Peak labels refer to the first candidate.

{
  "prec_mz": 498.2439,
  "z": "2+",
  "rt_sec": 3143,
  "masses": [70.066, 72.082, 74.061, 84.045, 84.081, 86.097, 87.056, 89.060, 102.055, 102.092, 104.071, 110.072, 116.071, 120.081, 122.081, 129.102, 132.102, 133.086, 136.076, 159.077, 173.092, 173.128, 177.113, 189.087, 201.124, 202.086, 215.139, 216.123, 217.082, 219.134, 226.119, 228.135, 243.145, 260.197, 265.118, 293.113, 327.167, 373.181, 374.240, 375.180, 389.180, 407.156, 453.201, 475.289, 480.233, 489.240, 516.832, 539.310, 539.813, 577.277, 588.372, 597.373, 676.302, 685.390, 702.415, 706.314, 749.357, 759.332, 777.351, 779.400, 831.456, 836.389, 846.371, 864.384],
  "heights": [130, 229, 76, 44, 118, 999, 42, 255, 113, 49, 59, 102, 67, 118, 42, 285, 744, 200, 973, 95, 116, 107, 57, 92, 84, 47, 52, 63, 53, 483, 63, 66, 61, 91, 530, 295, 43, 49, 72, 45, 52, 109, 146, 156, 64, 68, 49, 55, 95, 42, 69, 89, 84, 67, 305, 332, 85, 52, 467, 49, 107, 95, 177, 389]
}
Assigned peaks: [(132.102, "y1 +L"), (219.134, "y2 +S"), (779.400, "y7"), (217.082, "b2 +SE"), (373.181, "b3 +R"), (577.277, "b5 +FG"), (706.314, "b6 +E"), (777.351, "b7 +A"), (389.180, "b7++"), (864.384, "b8 +S"), (201.124, "y2-H2O"), (846.371, "b8-H2O"), (189.087, "a2"), (749.357, "a7"), (836.389, "a8"), (489.240, "precursor-H2O++"), (159.077, "int. AS"), (84.045, "imm E-H2O"), (86.097, "imm L/I"), (102.055, "imm E"), (120.081, "imm F")]
Proposed peptide: SERFGEASL
Estimated probability: 99%
Mods: none; Formula: C42H66N12O16; Monoisotopic mass: 994.4720 Da; Bond coverage: 6 of 8; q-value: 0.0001; Organism: Homo sapiens; Precursor neutral mass: 994.473 Da; Residues whose order the peaks leave open: S1-E2, F4-G5

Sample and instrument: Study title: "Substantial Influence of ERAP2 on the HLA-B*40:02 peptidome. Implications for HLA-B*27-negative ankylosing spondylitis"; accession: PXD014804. Sample from Homo sapiens. Which protease was used? None; the peptides were measured undigested. These are HCD spectra acquired on Q Exactive.